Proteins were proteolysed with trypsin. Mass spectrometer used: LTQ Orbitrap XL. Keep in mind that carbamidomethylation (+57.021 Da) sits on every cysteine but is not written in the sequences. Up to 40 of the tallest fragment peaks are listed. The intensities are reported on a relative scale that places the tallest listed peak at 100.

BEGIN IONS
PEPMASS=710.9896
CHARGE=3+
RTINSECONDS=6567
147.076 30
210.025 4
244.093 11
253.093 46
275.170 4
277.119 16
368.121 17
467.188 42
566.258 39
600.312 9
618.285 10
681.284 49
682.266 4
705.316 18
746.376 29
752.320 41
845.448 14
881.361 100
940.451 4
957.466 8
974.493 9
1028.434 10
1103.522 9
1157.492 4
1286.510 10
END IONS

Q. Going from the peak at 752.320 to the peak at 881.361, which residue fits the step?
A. Gap: 129.041 | Match: glutamate (E) | Residue mass: 129.043

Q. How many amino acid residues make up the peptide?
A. Residues: 18.

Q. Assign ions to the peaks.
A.
  147.08 y1 +Q
  275.17 y2 +K
  618.29 y5 +DNN
  746.38 y6 +K
  845.45 y7 +V
  974.49 y8 +E
  1103.52 y9 +E
  253.09 b2 +HD
  368.12 b3 +D
  467.19 b4 +V
  566.26 b5 +V
  681.28 b6 +D
  752.32 b7 +A
  881.36 b8 +E
  1028.43 b9 +F
  1157.49 b10 +E
  1286.51 b11 +E
  957.47 y8-NH3
  705.32 precursor-NH3+++
  277.12 internal EF

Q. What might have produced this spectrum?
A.
  HDDVVDAEFEEVKDNNKQ - high, 99%

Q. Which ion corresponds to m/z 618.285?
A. The peak at m/z 618.285 belongs to y5, i.e. the last 5 residues (DNNKQ), charge 1+.

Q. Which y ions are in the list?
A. y1, y2, y5, y6, y7, y8 and y9.

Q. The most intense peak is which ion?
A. At m/z 881.361: b8, corresponding to the first 8 residues (HDDVVDAE), charge 1+.